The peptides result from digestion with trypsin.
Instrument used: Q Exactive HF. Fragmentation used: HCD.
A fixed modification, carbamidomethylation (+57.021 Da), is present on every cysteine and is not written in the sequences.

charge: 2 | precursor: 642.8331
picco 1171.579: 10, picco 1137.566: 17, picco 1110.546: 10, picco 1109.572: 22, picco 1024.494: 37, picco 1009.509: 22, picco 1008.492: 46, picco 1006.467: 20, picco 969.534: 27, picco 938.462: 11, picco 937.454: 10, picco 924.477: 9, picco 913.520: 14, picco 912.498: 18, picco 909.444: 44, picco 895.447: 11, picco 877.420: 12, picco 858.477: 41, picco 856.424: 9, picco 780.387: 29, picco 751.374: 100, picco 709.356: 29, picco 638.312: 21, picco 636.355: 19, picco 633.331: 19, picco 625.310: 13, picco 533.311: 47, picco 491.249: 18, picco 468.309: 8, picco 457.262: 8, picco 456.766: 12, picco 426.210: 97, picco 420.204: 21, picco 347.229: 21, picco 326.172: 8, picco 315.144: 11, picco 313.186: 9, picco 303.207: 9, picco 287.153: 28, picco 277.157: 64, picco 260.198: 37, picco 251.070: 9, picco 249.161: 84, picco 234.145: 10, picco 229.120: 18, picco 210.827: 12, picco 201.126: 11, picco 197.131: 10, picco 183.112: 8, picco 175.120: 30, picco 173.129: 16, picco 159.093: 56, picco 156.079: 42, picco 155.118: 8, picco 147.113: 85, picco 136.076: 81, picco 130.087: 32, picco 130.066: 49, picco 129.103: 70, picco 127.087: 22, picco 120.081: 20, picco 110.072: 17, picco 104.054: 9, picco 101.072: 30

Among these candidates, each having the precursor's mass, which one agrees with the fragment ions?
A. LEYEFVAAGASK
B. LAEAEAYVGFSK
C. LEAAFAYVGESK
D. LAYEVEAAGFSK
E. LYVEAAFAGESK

E

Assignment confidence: very strong
Peak annotations: 147.113 y1, 234.145 y2, 420.204 y4, 491.249 y5, 638.312 y6, 709.356 y7, 780.387 y8, 909.444 y9, 1008.492 y10, 1171.579 y11, 277.157 b2, 129.103 y1-18, 130.087 y1-17, 249.161 a2, 120.081 imm(F), 136.076 imm(Y)